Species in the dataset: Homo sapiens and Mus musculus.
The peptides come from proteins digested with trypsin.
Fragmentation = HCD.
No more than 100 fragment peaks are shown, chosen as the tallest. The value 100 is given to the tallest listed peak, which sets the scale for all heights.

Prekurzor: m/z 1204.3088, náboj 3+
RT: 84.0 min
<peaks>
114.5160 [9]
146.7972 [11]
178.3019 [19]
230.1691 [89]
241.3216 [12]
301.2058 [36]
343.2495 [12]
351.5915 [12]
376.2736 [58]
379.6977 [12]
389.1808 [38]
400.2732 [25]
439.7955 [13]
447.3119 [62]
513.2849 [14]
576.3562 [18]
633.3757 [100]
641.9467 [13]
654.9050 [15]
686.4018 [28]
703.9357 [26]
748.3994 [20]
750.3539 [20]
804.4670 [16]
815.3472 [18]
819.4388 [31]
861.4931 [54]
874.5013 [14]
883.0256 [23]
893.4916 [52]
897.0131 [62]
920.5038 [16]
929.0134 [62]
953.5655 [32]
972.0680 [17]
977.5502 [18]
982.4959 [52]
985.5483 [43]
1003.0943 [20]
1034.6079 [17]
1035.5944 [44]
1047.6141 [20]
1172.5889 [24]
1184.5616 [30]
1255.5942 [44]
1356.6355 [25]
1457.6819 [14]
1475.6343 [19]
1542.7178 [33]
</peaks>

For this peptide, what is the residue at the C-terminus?
It is lysine (K).

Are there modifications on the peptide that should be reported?
Yes, report a TMT 6/10/11-plex tag on the N-terminus, oxidation on M2, a TMT 6/10/11-plex tag on K5 and a TMT 6/10/11-plex tag on K27.

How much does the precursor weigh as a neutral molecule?
Using (m/z − 1.00728) × 3, the mass is 3609.905 Da.

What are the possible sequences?
  [TMT6plex]-AM[Oxidation]ELK[TMT6plex]PLNVSNNALVWTASDYADGEAK[TMT6plex] | 99%

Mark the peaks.
376.2736,y1
447.3119,y2
576.3562,y3
633.3757,y4
748.3994,y5
819.4388,y6
982.4959,y7
1184.5616,y9
1255.5942,y10
1356.6355,y11
1542.7178,y12
301.2058,b1
1047.6141,b5
686.4018,b8 2+
893.4916,b12 2+
929.0134,b13 2+
985.5483,b14 2+
513.2849,b3-CH4SO
920.5038,b13-NH3 2+
230.1691,cleaved tag

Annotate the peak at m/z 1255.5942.
The ion at m/z 1255.5942 is y10, corresponding to the last 10 residues (ASDYADGEAK), charge 1+.

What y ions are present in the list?
y1, y2, y3, y4, y5, y6, y7, y9, y10, y11 and y12.

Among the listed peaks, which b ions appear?
b1, b5, b8, b12, b13 and b14.